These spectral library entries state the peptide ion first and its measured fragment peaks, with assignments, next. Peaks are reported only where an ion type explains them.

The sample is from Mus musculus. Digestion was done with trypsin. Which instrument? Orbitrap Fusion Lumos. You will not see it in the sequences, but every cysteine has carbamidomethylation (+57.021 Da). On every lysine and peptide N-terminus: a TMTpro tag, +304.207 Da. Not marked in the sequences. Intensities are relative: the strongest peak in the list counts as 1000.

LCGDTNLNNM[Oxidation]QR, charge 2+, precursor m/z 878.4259
(158.092 | 101) "y1-NH3"
(175.118 | 435) "y1"
(286.150 | 132) "y2-NH3"
(303.177 | 155) "y2"
(305.214 | 478) "tag ion"
(390.303 | 363) "a1"
(418.298 | 378) "b1"
(500.257 | 97) "y4-CH4SO"
(578.327 | 193) "b2"
(614.300 | 79) "y5-CH4SO"
(750.375 | 288) "b4"
(841.425 | 144) "y7-CH4SO"
(846.424 | 566) "precursor-CH4SO^2+"
(851.424 | 88) "b5"
(942.472 | 1000) "y8-CH4SO"
(965.464 | 249) "b6"
(1057.498 | 142) "y9-CH4SO"
(1114.522 | 141) "y10-CH4SO"
(1274.551 | 357) "y11-CH4SO"
Certainty: 99%

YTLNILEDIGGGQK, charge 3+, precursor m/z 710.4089
(136.075 | 122) "imm. Y"
(215.139 | 35) "int. TL"
(228.134 | 41) "int. LN"
(243.133 | 61) "int. LE"
(245.076 | 22) "int. ED"
(305.214 | 101) "tag ion"
(358.160 | 71) "int. LED"
(440.281 | 21) "a1"
(451.319 | 511) "y1"
(468.277 | 112) "b1"
(551.314 | 53) "b2-H2O"
(561.367 | 21) "y2-H2O"
(562.351 | 55) "y2-NH3"
(569.325 | 191) "b2"
(579.378 | 47) "y2"
(636.399 | 78) "y3"
(664.396 | 61) "b3-H2O"
(676.394 | 23) "y4-NH3"
(682.408 | 205) "b3"
(693.420 | 123) "y4"
(750.441 | 326) "y5"
(768.455 | 48) "a4"
(796.450 | 1000) "b4"
(863.524 | 32) "y6"
(881.539 | 60) "a5"
(909.534 | 448) "b5"
(978.550 | 23) "y7"
(1022.617 | 57) "b6"
(1266.686 | 118) "b8"
Certainty: 99%

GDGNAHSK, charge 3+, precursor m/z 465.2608
(110.071 | 1000) "imm. H"
(172.071 | 21) "int. GN"
(181.108 | 49) "int. AH-CO"
(197.103 | 18) "int. HS-CO"
(209.103 | 59) "int. AH"
(225.098 | 78) "int. HS"
(243.108 | 20) "int. GNA"
(305.214 | 119) "tag ion"
(362.235 | 65) "b1"
(380.167 | 20) "int. GNAH"
(451.319 | 201) "y1"
(477.262 | 248) "b2"
(520.340 | 28) "y2-H2O"
(534.283 | 198) "b3"
(538.351 | 517) "y2"
(620.331 | 191) "a4"
(648.326 | 739) "b4"
(657.399 | 70) "y3-H2O"
(675.409 | 127) "y3"
(691.368 | 210) "a5"
(719.362 | 293) "b5"
(856.421 | 18) "b6"
Certainty: 99%

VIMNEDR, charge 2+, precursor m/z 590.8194
(112.087 | 55) "imm. R-NH3"
(158.092 | 179) "y1-NH3"
(175.119 | 1000) "y1"
(273.119 | 102) "y2-NH3"
(290.145 | 395) "y2"
(305.214 | 193) "tag ion"
(359.119 | 44) "int. NED"
(359.174 | 60) "int. IMN"
(375.132 | 53) "int. MNE"
(376.287 | 158) "a1"
(402.161 | 44) "y3-NH3"
(404.282 | 406) "b1"
(419.188 | 55) "y3"
(490.159 | 43) "int. MNED"
(516.204 | 159) "y4-NH3"
(517.366 | 304) "b2"
(533.230 | 67) "y4"
(647.244 | 77) "y5-NH3"
(648.406 | 114) "b3"
(664.270 | 74) "y5"
(760.327 | 42) "y6-NH3"
(762.449 | 75) "b4"
(777.354 | 123) "y6"
(891.489 | 37) "b5"
Certainty: 99%

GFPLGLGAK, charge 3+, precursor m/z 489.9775
(120.080 | 214) "imm. F"
(143.118 | 74) "int. LG-CO"
(171.112 | 47) "int. LG"
(228.134 | 25) "int. GLG"
(268.165 | 37) "int. PLG"
(305.214 | 146) "tag ion"
(362.235 | 146) "b1"
(451.319 | 512) "y1"
(481.309 | 136) "a2"
(509.304 | 1000) "b2"
(522.357 | 157) "y2"
(579.378 | 473) "y3"
(606.356 | 157) "b3"
(691.449 | 83) "a4"
(719.441 | 173) "b4"
(749.483 | 70) "y5"
(776.462 | 514) "b5"
Certainty: 99%